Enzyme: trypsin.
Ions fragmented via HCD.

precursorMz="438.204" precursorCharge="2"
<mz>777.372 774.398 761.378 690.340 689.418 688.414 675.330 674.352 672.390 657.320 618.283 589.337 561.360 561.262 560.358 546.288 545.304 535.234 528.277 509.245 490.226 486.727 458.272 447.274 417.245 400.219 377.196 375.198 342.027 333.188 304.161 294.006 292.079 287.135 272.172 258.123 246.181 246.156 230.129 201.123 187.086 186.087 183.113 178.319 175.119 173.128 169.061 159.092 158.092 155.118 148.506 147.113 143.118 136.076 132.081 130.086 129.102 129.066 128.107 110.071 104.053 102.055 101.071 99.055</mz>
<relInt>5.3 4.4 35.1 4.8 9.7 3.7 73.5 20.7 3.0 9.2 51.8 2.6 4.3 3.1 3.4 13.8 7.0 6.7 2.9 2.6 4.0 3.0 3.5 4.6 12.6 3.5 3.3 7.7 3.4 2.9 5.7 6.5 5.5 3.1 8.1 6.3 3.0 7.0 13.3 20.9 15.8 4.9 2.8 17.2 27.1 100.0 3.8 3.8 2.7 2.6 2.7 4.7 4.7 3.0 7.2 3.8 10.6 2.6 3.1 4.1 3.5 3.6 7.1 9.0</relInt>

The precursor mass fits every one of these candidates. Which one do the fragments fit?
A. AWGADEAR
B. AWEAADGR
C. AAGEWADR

A fits best.

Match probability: 0.99
Peak annotations: 102.06 is Imm-E | 158.09 is y1-NH3 | 159.09 is Imm-W | 175.12 is y1 | 230.13 is a2 | 246.16 is y2 | 258.12 is b2 | 375.20 is y3 | 490.23 is y4 | 561.26 is y5 | 618.28 is y6